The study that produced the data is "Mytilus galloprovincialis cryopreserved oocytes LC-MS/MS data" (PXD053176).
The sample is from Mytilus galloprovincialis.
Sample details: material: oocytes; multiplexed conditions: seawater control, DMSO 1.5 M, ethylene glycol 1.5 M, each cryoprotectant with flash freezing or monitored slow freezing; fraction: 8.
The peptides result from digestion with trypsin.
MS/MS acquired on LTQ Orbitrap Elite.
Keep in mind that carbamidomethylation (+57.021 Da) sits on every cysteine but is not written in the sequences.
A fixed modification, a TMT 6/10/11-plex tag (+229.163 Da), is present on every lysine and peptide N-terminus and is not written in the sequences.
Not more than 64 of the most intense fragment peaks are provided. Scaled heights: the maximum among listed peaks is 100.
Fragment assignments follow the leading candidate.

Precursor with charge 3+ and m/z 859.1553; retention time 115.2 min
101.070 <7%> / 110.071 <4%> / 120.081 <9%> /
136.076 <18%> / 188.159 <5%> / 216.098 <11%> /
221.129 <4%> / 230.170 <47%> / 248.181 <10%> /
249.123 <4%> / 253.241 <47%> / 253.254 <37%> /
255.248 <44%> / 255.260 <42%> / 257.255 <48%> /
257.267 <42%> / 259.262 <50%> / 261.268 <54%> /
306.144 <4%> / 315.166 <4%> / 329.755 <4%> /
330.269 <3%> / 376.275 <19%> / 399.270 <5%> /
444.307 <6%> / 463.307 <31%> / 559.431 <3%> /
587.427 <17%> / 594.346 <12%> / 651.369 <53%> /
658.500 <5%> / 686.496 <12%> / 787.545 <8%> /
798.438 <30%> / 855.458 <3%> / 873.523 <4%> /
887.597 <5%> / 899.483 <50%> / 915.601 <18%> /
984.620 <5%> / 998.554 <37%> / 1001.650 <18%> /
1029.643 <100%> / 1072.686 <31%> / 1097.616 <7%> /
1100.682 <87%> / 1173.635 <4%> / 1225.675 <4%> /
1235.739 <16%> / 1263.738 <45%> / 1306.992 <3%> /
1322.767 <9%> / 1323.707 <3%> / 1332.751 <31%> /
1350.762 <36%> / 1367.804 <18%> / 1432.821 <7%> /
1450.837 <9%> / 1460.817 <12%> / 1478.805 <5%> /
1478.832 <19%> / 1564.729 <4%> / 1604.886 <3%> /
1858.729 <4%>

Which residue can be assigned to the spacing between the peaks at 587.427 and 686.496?
The spacing of 99.069 matches valine (V), whose residue mass is 99.068.

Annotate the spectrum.
  1029.643 b5
  1100.682 b6
  651.369 y4
  899.483 y6
  230.170 cleaved tag
  1263.738 b7
  998.554 y7
  1072.686 a6
  463.307 y2
  798.438 y5
  376.275 y1
  1478.832 b9
  915.601 b4
  1001.650 a5
  136.076 immonium Y
  587.427 b1
  594.346 y3
  1460.817 b9-H2O
  686.496 b2
  216.098 int(SQ)
  120.081 immonium F
  1450.837 a9
  787.545 b3
  1097.616 y8
  101.070 immonium Q
  658.500 a2
  221.129 int(TF-CO)
  315.166 int(SQV)
  306.144 int(TFG)
  1225.675 y9
  249.123 int(TF)
  559.431 a1

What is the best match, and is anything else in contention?
KVTQNAYSQVVTFGMSK, confident